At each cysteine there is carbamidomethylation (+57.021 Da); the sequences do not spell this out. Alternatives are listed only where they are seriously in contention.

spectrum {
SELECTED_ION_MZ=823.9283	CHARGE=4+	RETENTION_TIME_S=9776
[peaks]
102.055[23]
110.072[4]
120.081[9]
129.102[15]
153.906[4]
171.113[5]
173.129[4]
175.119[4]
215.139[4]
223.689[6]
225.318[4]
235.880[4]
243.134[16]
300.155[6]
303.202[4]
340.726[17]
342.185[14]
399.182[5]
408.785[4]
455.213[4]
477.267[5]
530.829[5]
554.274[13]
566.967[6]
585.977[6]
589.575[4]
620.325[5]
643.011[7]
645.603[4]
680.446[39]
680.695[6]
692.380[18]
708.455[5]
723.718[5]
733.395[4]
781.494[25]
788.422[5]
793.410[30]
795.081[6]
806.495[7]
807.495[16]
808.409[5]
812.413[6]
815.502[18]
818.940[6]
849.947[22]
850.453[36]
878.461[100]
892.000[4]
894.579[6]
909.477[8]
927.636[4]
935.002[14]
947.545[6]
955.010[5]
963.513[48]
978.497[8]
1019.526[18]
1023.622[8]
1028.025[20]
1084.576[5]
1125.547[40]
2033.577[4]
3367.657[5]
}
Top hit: MPIPELDLSELEGLGLSDTATYKVKDSSVGK
Chance of being right: 90%
Modified residues: none
Chemical formula: C144H238N34O51S
Source protein: Protein AF1q (MLLT11, Q13015)
Organism: Homo sapiens
Precursor neutral mass: 3291.684 Da
Stretches of unproven order: M1-I3, P4-L8, S9-E10, S17-D18, T19-Y22, K23-D26, V29-K31
Ion assignments: y17++ = 878.461, y19++ = 963.513, b10 = 1125.547, y16++ M+1 = 850.453, y15++ = 793.410, E immonium = 102.055, y16++ = 849.947, y20++ = 1028.025, y20-NH3++ = 1019.526, y13++ = 692.380, int. EL = 243.134, y1-H2O = 129.102, b3 = 342.185, y18++ = 935.002, b8 = 909.477, b9-H2O = 978.497, y16+++ = 566.967, int. LEG = 300.155, y17+++ = 585.977, y9 = 947.545, int. GL = 171.113, y21++ = 1084.576, y19-NH3++ = 955.010, y5 = 477.267, int. EL-CO = 215.139, int. PELD = 455.213, y3 = 303.202
Likely also present: LKMSVQPTVSLGGFEITPPVVLR (3+, m/z 823.47): y1 = 175.119, y6 = 680.446, y7 = 781.494, y8 = 894.579, y9 = 1023.622

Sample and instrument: The sample was prepared from Homo sapiens. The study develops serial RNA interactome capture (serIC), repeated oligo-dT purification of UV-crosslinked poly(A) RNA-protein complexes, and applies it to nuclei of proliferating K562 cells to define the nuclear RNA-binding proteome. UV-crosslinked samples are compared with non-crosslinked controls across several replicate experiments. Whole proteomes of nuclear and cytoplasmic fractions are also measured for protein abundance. Sample details: strain: K562; material: cytoplasmic fraction; extract: total protein; method: nanoLC-MS/MS Q Exactive Plus, data-dependent; fraction: unfractionated. Cleavage enzyme: trypsin. Fragmentation: HCD.